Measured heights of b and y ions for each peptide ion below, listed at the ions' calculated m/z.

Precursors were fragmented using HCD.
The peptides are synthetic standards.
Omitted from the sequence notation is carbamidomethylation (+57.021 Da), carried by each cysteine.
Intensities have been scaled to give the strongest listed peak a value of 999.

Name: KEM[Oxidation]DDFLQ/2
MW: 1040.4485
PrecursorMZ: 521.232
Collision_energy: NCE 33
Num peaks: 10
147.076 999 y(1)
258.145 20 b(2)
260.160 122 y(2)
318.121 17 b(5)^2
405.180 19 b(3)
407.229 2 y(3)
520.207 38 b(4)
635.234 131 b(5)
782.303 244 b(6)
895.387 130 b(7)

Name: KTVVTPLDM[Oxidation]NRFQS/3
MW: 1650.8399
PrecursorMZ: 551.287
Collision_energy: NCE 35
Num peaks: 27
106.050 399 y(1)
165.113 5 b(3)^2
230.150 108 b(2)
234.108 70 y(2)
265.171 42 b(5)^2
313.697 53 b(6)^2
329.218 142 b(3)
370.239 15 b(7)^2
381.177 28 y(3)
427.753 10 b(8)^2
428.287 309 b(4)
501.270 31 b(9)^2
529.334 999 b(5)
537.278 84 y(4)
562.264 104 y(9)^2
612.788 15 y(10)^2
626.387 118 b(6)
636.342 152 b(11)^2
651.321 201 y(5)
709.877 76 b(12)^2
739.471 60 b(7)
773.906 25 b(13)^2
798.356 116 y(6)
854.498 75 b(8)
913.383 246 y(7)
1026.467 31 y(8)
1123.520 15 y(9)

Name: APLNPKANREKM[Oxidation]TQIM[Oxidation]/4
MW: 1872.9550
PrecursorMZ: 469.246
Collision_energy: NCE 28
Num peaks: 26
166.053 397 y(1)
169.097 54 b(2)
279.137 75 y(2)
282.181 5 b(3)
311.190 5 b(6)^2
396.224 11 b(4)
403.730 22 b(8)^2
407.196 5 y(3)
461.236 6 y(11)^3
489.929 4 b(13)^3
493.587 76 y(12)^3
508.244 4 y(4)
531.601 81 y(13)^3
532.616 34 b(14)^3
546.301 7 b(10)^2
569.296 274 y(14)^3
570.310 76 b(15)^3
591.784 6 y(9)^2
601.647 999 y(15)^3
627.302 46 y(10)^2
691.350 10 y(11)^2
739.876 148 y(12)^2
796.898 59 y(13)^2
798.420 35 b(14)^2
806.452 5 b(8)
853.440 16 y(14)^2

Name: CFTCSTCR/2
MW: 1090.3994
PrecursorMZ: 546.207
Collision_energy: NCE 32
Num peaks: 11
175.119 126 y(1)
308.106 177 b(2)
335.150 64 y(2)
342.134 30 y(5)^2
392.657 34 y(6)^2
409.154 136 b(3)
436.197 70 y(3)
523.229 255 y(4)
683.260 390 y(5)
784.308 999 y(6)
931.376 150 y(7)

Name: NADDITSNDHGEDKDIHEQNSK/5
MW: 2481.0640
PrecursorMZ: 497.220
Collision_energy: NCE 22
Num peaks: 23
147.113 13 y(1)
186.087 143 b(2)
301.114 20 b(3)
371.678 16 y(6)^2
405.198 65 y(10)^3
416.141 136 b(4)
428.220 156 y(7)^2
485.733 30 y(8)^2
512.906 22 y(13)^3
529.225 90 b(5)
543.220 18 b(15)^3
549.781 24 y(9)^2
551.248 36 y(14)^3
589.263 169 y(15)^3
605.289 17 y(5)
618.273 760 y(16)^3
630.273 10 b(6)
651.956 999 y(17)^3
689.651 170 y(18)^3
700.326 13 y(12)^2
727.993 58 y(19)^3
766.335 15 y(20)^3
768.856 13 y(13)^2

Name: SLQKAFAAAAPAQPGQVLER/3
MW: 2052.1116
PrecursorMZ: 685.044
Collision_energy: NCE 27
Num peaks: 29
175.119 46 y(1)
201.123 72 b(2)
304.162 17 y(2)
329.182 19 b(3)
373.713 11 b(7)^2
399.727 210 y(7)^2
409.232 79 b(8)^2
417.246 60 y(3)
444.751 117 b(9)^2
457.277 17 b(4)
463.756 42 y(8)^2
480.269 63 b(10)^2
516.314 34 y(4)
528.314 28 b(5)
528.795 22 b(11)^2
547.801 416 y(10)^2
583.320 70 y(11)^2
675.382 34 b(6)
701.394 58 y(6)
746.420 67 b(7)
769.410 20 b(16)^2
798.447 999 y(7)
817.457 126 b(8)
888.494 177 b(9)
926.505 134 y(8)
959.531 442 b(10)
997.543 82 y(9)
1094.595 245 y(10)
1255.679 35 b(13)

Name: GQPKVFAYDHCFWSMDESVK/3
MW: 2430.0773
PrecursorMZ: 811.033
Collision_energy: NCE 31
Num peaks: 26
147.113 666 y(1)
186.087 999 b(2)
246.181 227 y(2)
333.213 394 y(3)
462.256 498 y(4)
510.303 170 b(5)
572.283 161 b(10)^2
577.283 257 y(5)
652.298 212 b(11)^2
657.372 155 b(6)
708.323 193 y(6)
713.300 319 y(11)^2
725.832 79 b(12)^2
770.813 69 y(12)^2
795.355 636 y(7)
862.388 80 b(14)^2
887.864 192 y(14)^2
961.398 597 y(15)^2
981.435 652 y(8)
1006.499 218 b(9)
1010.932 658 y(16)^2
1074.979 205 y(17)^2
1123.506 724 y(18)^2
1128.503 491 y(9)
1288.534 345 y(10)
1425.593 71 y(11)

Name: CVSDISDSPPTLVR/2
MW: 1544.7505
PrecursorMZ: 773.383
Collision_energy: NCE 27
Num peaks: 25
175.119 76 y(1)
260.106 416 b(2)
274.187 41 y(2)
347.138 145 b(3)
387.271 29 y(3)
462.165 447 b(4)
488.319 15 y(4)
575.249 169 b(5)
585.372 64 y(5)
643.833 6 y(12)^2
662.281 44 b(6)
682.425 521 y(6)
693.367 6 y(13)^2
769.457 372 y(7)
777.308 41 b(7)
864.340 60 b(8)
884.484 246 y(8)
971.516 999 y(9)
1084.600 180 y(10)
1159.494 7 b(11)
1199.627 146 y(11)
1272.578 7 b(12)
1286.659 610 y(12)
1371.646 9 b(13)
1385.727 9 y(13)

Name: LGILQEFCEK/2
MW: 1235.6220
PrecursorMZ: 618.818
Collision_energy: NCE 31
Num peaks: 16
147.113 236 y(1)
171.113 808 b(2)
276.155 83 y(2)
284.197 765 b(3)
397.281 116 b(4)
420.681 55 y(6)^2
436.186 269 y(3)
477.223 161 y(7)^2
525.340 29 b(5)
533.766 50 y(8)^2
583.254 364 y(4)
712.297 641 y(5)
840.356 912 y(6)
953.440 999 y(7)
1066.524 113 y(8)
1123.545 337 y(9)

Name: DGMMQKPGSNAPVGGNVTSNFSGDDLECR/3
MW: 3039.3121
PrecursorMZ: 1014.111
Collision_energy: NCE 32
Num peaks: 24
175.119 208 y(1)
304.096 565 b(3)
335.150 323 y(2)
435.137 192 b(4)
464.192 145 y(3)
563.195 152 b(5)
577.276 432 y(4)
692.303 473 y(5)
807.330 120 y(6)
807.347 120 y(14)^2
820.880 87 b(17)^2
864.352 456 y(7)
864.368 456 y(16)^2
951.384 836 y(8)
962.429 96 y(18)^2
1098.452 528 y(9)
1117.476 393 b(11)
1212.495 314 y(10)
1299.527 652 y(11)
1313.598 119 b(13)
1400.575 999 y(12)
1499.643 132 y(13)
1541.683 85 b(16)
1727.729 129 y(16)

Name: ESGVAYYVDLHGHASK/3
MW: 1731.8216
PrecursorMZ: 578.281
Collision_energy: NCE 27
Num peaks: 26
147.113 19 y(1)
217.082 36 b(2)
234.145 36 y(2)
274.103 44 b(3)
305.182 29 y(3)
318.664 8 y(6)^2
373.172 18 b(4)
375.206 37 y(7)^2
432.720 41 y(8)^2
442.241 16 y(4)
444.209 8 b(5)
482.254 104 y(9)^2
499.262 67 y(5)
563.786 462 y(10)^2
607.272 6 b(6)
636.321 112 y(6)
645.317 599 y(11)^2
680.836 999 y(12)^2
730.370 38 y(13)^2
749.405 43 y(7)
758.881 151 y(14)^2
793.865 6 b(15)^2
802.397 45 y(15)^2
864.432 100 y(8)
963.501 70 y(9)
1126.564 42 y(10)

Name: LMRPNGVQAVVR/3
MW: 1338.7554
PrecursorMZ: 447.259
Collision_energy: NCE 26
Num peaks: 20
175.119 166 y(1)
187.132 31 y(3)^2
222.650 27 y(4)^2
245.132 49 b(2)
274.187 218 y(2)
286.679 64 y(5)^2
335.179 80 b(6)^2
373.256 359 y(3)
384.713 60 b(7)^2
401.233 38 b(3)
444.293 999 y(4)
470.272 15 y(9)^2
548.323 86 y(10)^2
572.352 968 y(5)
612.329 34 b(5)
613.843 229 y(11)^2
669.350 387 b(6)
768.419 251 b(7)
896.477 40 b(8)
967.514 11 b(9)

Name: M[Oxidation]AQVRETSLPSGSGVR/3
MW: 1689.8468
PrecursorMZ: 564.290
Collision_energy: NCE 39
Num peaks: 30
175.119 149 y(1)
219.080 56 b(2)
274.187 10 y(2)
301.658 8 b(5)^2
330.177 232 y(7)^2
331.209 28 y(3)
347.138 52 b(3)
366.179 23 b(6)^2
386.719 3 y(8)^2
416.703 19 b(7)^2
418.241 31 y(4)
446.207 15 b(4)
460.219 8 b(8)^2
475.262 242 y(5)
545.280 28 y(11)^2
562.294 632 y(6)
602.308 14 b(5)
623.331 45 y(12)^2
659.347 999 y(7)
672.865 47 y(13)^2
731.350 18 b(6)
736.894 68 y(14)^2
772.413 76 y(15)^2
772.431 76 y(8)
832.398 24 b(7)
859.463 26 y(9)
919.430 147 b(8)
960.511 12 y(10)
1032.514 46 b(9)
1089.553 10 y(11)

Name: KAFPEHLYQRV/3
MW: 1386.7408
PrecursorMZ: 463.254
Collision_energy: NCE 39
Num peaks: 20
118.086 36 y(1)
200.139 35 b(2)
274.187 83 y(2)
347.208 55 b(3)
355.685 51 b(6)^2
402.246 212 y(3)
408.230 552 y(6)^2
412.227 10 b(7)^2
444.261 19 b(4)
472.751 105 y(7)^2
521.277 385 y(8)^2
565.309 999 y(4)
573.303 150 b(5)
594.812 61 y(9)^2
630.330 11 y(10)^2
678.393 809 y(5)
710.362 49 b(6)
815.452 405 y(6)
944.495 199 y(7)
1041.548 260 y(8)